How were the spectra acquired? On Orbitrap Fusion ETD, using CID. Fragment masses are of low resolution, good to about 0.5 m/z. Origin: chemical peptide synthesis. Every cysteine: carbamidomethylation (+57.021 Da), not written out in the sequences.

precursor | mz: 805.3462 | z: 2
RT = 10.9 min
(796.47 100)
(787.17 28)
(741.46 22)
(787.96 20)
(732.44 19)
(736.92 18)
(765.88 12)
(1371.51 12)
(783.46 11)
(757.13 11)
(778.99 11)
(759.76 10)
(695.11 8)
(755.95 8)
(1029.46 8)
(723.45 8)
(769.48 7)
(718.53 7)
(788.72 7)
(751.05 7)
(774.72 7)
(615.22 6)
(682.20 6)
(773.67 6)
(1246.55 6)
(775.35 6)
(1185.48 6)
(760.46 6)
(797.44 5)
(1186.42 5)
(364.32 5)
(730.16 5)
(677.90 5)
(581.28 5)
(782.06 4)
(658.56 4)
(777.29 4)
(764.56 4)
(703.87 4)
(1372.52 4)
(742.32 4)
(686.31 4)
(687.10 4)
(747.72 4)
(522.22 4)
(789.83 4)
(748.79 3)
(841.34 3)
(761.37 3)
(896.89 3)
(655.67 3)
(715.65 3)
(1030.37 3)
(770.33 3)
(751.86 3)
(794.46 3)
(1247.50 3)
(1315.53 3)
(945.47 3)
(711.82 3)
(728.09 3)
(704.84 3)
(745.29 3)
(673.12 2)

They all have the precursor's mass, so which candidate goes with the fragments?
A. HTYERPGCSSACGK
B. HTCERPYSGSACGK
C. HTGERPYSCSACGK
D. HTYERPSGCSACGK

HTGERPYSCSACGK (C). Number of matched b and y ions: 11 for A, 8 for B, 15 for C and 10 for D.

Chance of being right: 99%
Peak annotations:
364.32  y3
522.22  y5
581.28  b5
682.20  y6
686.31  y12²⁺
732.44  b13²⁺
736.92  y13²⁺
796.47  p-H2O²⁺
841.34  b7
1029.46  y9
1030.37  y9 M+1
1185.48  y10
1186.42  y10 M+1
1246.55  b11
1247.50  b11 M+1
1371.51  y12
1372.52  y12 M+1